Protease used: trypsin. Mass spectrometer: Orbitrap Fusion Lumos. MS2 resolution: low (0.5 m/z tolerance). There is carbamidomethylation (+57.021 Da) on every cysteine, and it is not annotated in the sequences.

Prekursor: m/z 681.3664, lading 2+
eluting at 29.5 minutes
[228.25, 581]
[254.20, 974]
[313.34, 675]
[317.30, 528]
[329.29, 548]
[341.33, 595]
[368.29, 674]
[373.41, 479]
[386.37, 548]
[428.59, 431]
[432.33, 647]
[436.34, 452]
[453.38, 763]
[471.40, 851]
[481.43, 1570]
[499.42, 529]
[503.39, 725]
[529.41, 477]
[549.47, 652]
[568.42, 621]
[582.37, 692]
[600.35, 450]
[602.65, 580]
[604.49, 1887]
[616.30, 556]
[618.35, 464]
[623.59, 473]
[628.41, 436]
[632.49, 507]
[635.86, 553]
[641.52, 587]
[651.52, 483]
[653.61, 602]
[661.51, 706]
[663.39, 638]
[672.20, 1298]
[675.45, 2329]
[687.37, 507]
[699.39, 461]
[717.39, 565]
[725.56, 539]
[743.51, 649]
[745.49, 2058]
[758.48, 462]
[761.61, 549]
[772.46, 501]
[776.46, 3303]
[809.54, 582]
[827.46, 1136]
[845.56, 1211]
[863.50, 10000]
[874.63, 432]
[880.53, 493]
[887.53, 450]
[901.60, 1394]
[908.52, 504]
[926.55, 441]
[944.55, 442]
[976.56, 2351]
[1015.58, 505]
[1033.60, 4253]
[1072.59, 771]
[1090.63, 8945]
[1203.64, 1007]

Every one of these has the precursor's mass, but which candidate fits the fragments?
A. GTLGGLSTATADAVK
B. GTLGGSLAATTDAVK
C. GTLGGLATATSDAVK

Choice A (GTLGGLSTATADAVK).

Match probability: 0.99
Peak identities: y2-H2O (228.25); b3-H2O (254.20); y3 (317.30); b4 (329.29); b5-H2O (368.29); b5 (386.37); y4 (432.33); a6 (471.40); b6-H2O (481.43); b6 (499.42); y5 (503.39); b7-H2O (568.42); y6 (604.49); precursor-H2O++ (672.20); y7 (675.45); b8 (687.37); y8 (776.46); y9-H2O (845.56); y9 (863.50); y10 (976.56); y11-H2O (1015.58); y11 (1033.60); y12-H2O (1072.59); y12 (1090.63); y13 (1203.64)